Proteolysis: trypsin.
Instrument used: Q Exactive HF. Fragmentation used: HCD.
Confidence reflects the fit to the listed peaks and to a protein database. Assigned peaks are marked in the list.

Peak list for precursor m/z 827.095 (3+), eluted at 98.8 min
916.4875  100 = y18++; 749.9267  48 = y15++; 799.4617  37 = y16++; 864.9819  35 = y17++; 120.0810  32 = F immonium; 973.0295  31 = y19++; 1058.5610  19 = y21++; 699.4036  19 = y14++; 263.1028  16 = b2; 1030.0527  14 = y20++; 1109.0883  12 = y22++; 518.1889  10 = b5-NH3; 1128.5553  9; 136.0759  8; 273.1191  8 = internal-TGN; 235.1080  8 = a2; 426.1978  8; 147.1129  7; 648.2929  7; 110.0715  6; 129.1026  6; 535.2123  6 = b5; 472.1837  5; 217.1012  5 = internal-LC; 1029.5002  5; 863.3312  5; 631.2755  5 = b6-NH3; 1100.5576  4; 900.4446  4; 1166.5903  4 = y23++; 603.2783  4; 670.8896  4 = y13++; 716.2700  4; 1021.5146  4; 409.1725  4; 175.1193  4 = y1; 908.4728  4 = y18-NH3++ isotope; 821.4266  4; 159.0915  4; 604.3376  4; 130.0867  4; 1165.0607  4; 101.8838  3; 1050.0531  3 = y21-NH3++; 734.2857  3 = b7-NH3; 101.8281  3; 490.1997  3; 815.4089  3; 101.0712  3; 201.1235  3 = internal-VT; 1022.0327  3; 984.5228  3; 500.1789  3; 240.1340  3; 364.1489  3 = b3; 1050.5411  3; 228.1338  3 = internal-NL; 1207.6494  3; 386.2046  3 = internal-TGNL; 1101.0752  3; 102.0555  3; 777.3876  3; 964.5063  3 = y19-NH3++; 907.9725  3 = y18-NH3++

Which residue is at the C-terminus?
R, that is, arginine.

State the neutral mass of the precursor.
(m/z − 1.00728) × 3 = 2478.263 Da.

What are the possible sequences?
* FDTGNLCMVTGGANLGRIGVITNR | very strong

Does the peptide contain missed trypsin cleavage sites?
1, C-terminal to R17.

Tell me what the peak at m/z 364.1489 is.
m/z 364.1489 is identified as b3, representing the first 3 residues (FDT), charge 1+.

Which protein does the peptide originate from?
Small ribosomal subunit protein eS4 (Rps4x, P62702), residues 175 to 198; number of other genes with the same peptide: 1.

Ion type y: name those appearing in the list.
y1, y13, y14, y15, y16, y17, y18, y19, y20, y21, y22 and y23.